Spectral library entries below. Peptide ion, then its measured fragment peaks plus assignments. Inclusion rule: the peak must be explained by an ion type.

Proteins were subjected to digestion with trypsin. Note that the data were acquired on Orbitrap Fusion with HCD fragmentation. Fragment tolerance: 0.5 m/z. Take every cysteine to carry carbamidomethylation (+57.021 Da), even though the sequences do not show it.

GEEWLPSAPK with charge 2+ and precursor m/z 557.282
[129.15,13.5] y1-H2O+
[147.08,8.7] y1+
[187.02,50.2] b2+
[226.17,7.4] y2-H2O+
[227.10,11.3] y2-NH3+
[244.18,31.3] y2+
[288.16,5.6] a3+
[315.24,6.9] y3+
[316.09,21.5] b3+
[402.24,6.4] y4+
[464.38,6.6] y8++
[474.26,9.9] a4+
[499.35,100.0] y5+
[500.36,20.0] y5+ isotope
[548.33,18.9] precursor-H2O++
[587.27,5.8] a5+
[612.41,39.9] y6+
[712.38,18.3] b6+
[713.40,7.9] b6+ isotope
[771.40,7.3] a7+
[798.47,35.3] y7+
[799.49,14.3] y7+ isotope
[909.47,5.4] y8-H2O+
[927.49,34.9] y8+
[928.48,17.0] y8+ isotope
[967.45,5.4] b9+
Conf.: 99%

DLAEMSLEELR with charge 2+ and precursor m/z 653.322
[157.10,9.8] y1-H2O+
[175.06,19.8] y1+
[201.11,100.0] a2+
[229.09,74.6] b2+
[272.09,9.8] a3+
[300.13,24.4] b3+
[429.20,26.0] b4+
[546.26,20.1] y4+
[644.22,15.3] precursor-H2O++
[659.41,15.6] y5+
[728.37,14.0] y6-H2O+
[746.44,55.7] y6+
[747.42,15.2] y6+ isotope
[877.54,70.6] y7+
[878.44,23.6] y7+ isotope
[988.49,9.4] y8-H2O+
[1006.52,44.9] y8+
[1007.54,21.6] y8+ isotope
[1077.57,47.8] y9+
[1078.54,16.0] y9+ isotope
Conf.: 99%

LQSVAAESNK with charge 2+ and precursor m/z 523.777
[129.11,11.5] y1-H2O+
[147.06,8.7] y1+
[225.10,26.4] b2-NH3+
[242.12,39.9] b2+
[261.12,8.3] y2+
[301.15,9.3] a3+ or y6-H2O++
[311.22,14.7] b3-H2O+
[329.26,9.7] b3+
[348.09,18.2] y3+
[458.39,30.0] y9-H2O++
[477.32,8.9] y4+
[548.33,16.2] y5+
[619.32,37.4] y6+
[718.40,15.0] y7+
[805.45,100.0] y8+
[806.43,43.3] y8+ isotope
[916.43,13.1] y9-NH3+
Conf.: 99%